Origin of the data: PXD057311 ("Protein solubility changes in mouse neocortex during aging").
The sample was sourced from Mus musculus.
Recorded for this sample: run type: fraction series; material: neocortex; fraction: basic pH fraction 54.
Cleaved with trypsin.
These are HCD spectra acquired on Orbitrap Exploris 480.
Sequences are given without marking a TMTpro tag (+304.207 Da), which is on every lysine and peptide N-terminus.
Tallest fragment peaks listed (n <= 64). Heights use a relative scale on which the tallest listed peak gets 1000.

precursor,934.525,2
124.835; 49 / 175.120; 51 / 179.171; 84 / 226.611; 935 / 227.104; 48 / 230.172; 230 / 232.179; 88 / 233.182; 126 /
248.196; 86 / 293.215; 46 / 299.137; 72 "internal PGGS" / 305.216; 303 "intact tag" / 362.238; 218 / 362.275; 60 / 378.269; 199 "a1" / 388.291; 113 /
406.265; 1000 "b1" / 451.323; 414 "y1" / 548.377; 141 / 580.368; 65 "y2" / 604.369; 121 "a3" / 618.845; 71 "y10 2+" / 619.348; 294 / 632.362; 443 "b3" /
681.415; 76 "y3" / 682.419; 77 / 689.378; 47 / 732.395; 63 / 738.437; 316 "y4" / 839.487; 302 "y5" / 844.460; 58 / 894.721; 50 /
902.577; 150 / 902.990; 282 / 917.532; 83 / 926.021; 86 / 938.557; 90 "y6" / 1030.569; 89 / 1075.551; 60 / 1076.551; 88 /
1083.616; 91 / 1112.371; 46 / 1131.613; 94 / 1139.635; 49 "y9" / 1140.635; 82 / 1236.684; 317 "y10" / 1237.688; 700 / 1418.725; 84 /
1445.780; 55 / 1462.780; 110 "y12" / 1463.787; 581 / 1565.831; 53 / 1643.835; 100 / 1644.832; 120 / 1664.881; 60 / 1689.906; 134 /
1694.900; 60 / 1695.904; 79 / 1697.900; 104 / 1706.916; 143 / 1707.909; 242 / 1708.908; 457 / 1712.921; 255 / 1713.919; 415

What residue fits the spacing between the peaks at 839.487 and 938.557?
It works out to 99.070, which fits valine (V) (residue mass 99.068).

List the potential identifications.
TPEPGGSVTGTEK [99%]